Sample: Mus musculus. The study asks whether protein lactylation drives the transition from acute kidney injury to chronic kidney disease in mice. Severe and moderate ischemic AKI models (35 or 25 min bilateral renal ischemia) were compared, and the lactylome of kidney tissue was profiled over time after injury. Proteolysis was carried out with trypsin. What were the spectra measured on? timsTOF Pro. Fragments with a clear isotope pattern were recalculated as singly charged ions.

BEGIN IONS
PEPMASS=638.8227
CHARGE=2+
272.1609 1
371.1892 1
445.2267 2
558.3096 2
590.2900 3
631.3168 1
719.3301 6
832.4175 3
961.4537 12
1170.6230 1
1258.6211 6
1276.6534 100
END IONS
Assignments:
ion	m/z
y5	590.2900
y6 +E	719.3301
y7 +L	832.4175
y8 +E	961.4537
b3 +TK(+86.04)E	445.2267
b4 +L	558.3096
Proposed peptide: TK(+86.04)ELETAQDR, 0.40; else another sequence or form, 0.60
Precursor neutral mass: 1275.631 Da